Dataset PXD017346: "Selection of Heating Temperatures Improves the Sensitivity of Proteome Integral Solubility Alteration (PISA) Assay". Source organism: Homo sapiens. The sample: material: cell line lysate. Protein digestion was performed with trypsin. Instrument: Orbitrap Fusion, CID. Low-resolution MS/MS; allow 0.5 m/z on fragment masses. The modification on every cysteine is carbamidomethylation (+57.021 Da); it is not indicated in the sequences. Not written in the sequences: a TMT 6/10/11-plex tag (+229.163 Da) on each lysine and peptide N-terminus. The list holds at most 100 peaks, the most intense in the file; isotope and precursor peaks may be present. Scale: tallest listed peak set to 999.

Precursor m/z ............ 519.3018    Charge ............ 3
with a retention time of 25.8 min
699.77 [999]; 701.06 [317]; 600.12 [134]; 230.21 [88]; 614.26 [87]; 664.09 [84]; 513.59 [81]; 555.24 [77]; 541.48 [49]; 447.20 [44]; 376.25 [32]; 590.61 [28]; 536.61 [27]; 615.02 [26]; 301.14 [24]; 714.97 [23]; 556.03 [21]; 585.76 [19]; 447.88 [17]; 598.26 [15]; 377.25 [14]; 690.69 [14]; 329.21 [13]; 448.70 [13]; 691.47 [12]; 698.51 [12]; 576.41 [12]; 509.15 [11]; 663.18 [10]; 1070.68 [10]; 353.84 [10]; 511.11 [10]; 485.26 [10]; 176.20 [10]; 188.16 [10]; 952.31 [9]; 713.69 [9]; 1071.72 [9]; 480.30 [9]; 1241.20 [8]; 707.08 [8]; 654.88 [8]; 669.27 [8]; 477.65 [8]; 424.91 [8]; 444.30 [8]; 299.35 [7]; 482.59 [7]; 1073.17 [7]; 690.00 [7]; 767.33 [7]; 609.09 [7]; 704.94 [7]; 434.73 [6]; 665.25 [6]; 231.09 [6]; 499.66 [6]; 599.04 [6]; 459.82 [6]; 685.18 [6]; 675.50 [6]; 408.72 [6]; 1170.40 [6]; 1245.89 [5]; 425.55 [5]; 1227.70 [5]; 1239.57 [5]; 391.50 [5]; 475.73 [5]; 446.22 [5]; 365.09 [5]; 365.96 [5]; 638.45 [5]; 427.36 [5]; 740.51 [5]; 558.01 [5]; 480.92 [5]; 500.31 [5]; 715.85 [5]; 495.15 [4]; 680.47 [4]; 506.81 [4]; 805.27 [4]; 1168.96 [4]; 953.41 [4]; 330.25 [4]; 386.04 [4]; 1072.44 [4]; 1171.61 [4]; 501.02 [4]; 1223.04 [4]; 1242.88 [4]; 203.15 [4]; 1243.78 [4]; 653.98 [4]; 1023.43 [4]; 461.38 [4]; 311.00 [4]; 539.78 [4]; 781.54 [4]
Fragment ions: none
ID: unknown